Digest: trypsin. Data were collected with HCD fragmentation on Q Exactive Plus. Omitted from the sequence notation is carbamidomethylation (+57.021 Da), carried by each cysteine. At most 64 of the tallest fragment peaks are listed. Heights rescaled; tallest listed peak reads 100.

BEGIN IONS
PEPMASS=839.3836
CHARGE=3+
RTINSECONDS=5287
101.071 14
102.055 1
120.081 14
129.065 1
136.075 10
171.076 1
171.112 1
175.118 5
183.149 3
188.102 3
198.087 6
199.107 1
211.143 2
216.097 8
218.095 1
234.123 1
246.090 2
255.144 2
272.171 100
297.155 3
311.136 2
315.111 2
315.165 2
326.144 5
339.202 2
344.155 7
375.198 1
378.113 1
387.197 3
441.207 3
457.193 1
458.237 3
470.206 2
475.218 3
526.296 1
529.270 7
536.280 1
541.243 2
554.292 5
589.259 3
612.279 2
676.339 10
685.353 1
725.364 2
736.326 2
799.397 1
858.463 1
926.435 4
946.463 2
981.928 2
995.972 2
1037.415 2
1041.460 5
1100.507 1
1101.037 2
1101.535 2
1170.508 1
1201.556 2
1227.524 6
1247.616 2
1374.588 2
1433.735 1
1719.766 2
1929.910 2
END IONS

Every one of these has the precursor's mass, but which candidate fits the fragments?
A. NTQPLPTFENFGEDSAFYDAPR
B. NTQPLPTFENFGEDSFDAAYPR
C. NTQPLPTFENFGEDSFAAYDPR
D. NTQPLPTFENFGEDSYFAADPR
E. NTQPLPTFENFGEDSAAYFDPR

D, namely NTQPLPTFENFGEDSYFAADPR. Matched b and y ions per candidate: 14 for A, 13 for B, 14 for C, 17 for D and 14 for E.

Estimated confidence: 99%
Fragment ions: {"101.07": "immonium Q", "102.06": "immonium E", "120.08": "immonium F", "136.08": "immonium Y", "171.11": "internal-PT-CO", "175.12": "y_1+", "183.15": "internal-PL-CO", "188.10": "a_2+", "198.09": "b_2-H2O+", "199.11": "internal-PT", "211.14": "internal-PL", "216.10": "b_2+", "255.14": "y_2-NH3+", "272.17": "y_2+", "311.14": "internal-YF", "326.14": "b_3-H2O+", "339.20": "internal-QPL", "344.16": "b_3+", "387.20": "y_3+", "441.21": "b_4+", "458.24": "y_4+", "475.22": "internal-PTFE", "526.30": "a_5+", "529.27": "y_5+", "536.28": "b_5-H2O+", "554.29": "b_5+", "589.26": "internal-PTFEN", "676.34": "y_6+", "685.35": "internal-PLPTFE", "736.33": "internal-PTFENF", "926.44": "y_8+", "981.93": "y_17++", "1041.46": "y_9+", "1170.51": "y_10+", "1201.56": "y_21++", "1227.52": "y_11+", "1374.59": "y_12+"}